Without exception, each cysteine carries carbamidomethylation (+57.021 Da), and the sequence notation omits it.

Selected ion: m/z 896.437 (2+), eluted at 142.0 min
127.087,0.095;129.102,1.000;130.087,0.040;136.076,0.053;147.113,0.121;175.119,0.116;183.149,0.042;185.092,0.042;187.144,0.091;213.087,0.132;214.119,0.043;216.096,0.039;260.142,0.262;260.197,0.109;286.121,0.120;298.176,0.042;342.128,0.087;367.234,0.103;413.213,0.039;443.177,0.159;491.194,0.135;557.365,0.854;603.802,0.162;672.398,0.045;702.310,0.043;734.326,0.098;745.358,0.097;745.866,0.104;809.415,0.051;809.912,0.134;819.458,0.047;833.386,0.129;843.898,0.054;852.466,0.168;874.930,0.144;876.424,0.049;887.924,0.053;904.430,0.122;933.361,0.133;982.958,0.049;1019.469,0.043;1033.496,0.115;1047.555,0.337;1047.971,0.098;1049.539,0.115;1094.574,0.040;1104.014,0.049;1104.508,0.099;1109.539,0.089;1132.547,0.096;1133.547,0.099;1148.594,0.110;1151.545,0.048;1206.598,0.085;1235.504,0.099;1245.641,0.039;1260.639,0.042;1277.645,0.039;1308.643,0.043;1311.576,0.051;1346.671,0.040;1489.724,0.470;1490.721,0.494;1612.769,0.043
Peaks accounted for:
| m/z | ion |
|---|---|
| 147.11 | y1 +K |
| 260.20 | y2 +L |
| 557.37 | y5 +PSL |
| 672.40 | y6 +D |
| 819.46 | y7 +F |
| 1047.56 | y9 +PM |
| 1148.59 | y10 +T |
| 1277.65 | y11 +E |
| 1489.72 | y13 +PD |
| 745.36 | y13++ |
| 809.42 | y14++ +K |
| 1235.50 | b10 |
| 129.10 | y1-H2O |
| 130.09 | y1-NH3 |
| 286.12 | b2-NH3 |
| 887.92 | precursor-NH3++ |
| 298.18 | int. PSL |
| 342.13 | int. PDE |
| 443.18 | int. PDET |
| 491.19 | int. PMFD |
| 745.87 | y13++ isotope |
| 1490.72 | y13 isotope |
Best hit: (carb)-MKPDETPMFDPSLLK
Confidence: high
Molecular formula: C79H126N18O25S2; Matched intensity: 56%; From protein: Glucosamine 6-phosphate N-acetyltransferase (GNPNAT1, Q96EK6); Residues: 1-15; Measured neutral mass: 1790.859 Da; Stretches of unproven order: P3-D4, P7-M8, P11-L13

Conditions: Sample source (organism): Homo sapiens. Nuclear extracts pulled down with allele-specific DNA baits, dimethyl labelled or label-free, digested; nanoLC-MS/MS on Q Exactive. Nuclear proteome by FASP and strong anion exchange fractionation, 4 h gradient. Conditions of this sample: strain: LoVo. The digest was prepared with trypsin. Fragmentation technique: HCD.